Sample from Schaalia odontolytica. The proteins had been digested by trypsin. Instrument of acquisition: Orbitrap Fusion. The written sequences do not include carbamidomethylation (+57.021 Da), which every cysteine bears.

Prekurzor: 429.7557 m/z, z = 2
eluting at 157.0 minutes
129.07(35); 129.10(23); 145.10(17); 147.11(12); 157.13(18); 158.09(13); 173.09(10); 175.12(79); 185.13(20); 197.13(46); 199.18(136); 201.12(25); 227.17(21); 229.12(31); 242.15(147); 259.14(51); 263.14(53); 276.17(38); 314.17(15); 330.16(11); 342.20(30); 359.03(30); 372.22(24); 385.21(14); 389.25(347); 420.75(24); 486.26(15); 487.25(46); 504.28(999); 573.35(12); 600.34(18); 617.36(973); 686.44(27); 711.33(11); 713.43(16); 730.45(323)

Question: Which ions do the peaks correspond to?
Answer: 175.12 -> y1 +R, 276.17 -> y2 +T, 389.25 -> y3 +L, 504.28 -> y4 +D, 617.36 -> y5 +I, 730.45 -> y6 +L, 129.07 -> b2 +GA, 242.15 -> b3 +L, 158.09 -> y1-NH3, 259.14 -> y2-NH3, 372.22 -> y3-NH3, 486.26 -> y4-H2O, 487.25 -> y4-NH3, 600.34 -> y5-NH3, 420.75 -> precursor-H2O++, 157.13 -> int AL-CO, 185.13 -> int AL, 199.18 -> int LI-CO, 201.12 -> int ID-CO, 227.17 -> int LI, 229.12 -> int ID, 330.16 -> int DLT, 342.20 -> int LID

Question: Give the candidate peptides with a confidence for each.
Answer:
1. GALIDLTR (confidence 99%)

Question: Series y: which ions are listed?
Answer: y1, y2, y3, y4, y5 and y6.